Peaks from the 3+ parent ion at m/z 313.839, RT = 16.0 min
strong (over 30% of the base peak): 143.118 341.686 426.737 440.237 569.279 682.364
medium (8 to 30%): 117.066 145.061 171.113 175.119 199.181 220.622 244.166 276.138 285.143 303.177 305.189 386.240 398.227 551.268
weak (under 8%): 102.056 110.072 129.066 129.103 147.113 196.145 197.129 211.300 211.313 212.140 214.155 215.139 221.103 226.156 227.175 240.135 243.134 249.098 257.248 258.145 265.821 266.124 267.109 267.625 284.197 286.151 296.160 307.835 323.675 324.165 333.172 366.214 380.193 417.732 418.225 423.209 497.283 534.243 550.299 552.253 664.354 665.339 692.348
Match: SGLIEHQR (medium, 75%); or SGLIQ(+0.98)HQR (very low, 10%)
More than one peptide fits the precursor and some of the fragments.
Peaks accounted for, assuming the first:
m/z 175.12: y1
m/z 303.18: y2
m/z 440.24: y3
m/z 220.62: y3(2+)
m/z 569.28: y4
m/z 285.14: y4(2+)
m/z 682.36: y5
m/z 341.69: y5(2+)
m/z 398.23: y6(2+)
m/z 265.82: y6(3+)
m/z 426.74: y7(2+)
m/z 145.06: b2
m/z 258.15: b3
m/z 286.15: y2-17
m/z 423.21: y3-17
m/z 551.27: y4-18
m/z 552.25: y4-17
m/z 276.14: y4-18(2+)
m/z 664.35: y5-18
m/z 665.34: y5-17
m/z 333.17: y5-17(2+)
m/z 417.73: y7-18(2+)
m/z 418.23: y7-17(2+)
m/z 240.14: b3-18
m/z 117.07: a2
m/z 307.84: prec-18(3+)
m/z 143.12: internal GL-28
m/z 171.11: internal GL
m/z 199.18: internal LI-28
m/z 215.14: internal IE-28
m/z 227.18: internal LI
m/z 243.13: internal IE
m/z 249.10: internal EH-18
m/z 266.12: internal HQ
m/z 267.11: internal EH
m/z 284.20: internal GLI
m/z 380.19: internal IEH
m/z 102.06: E immonium
m/z 110.07: H immonium

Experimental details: Origin (species): Homo sapiens. Conditions of this sample: strain: U2OS; material: cells; method: Q Exactive HF; fraction: F1. Fragmentation = HCD.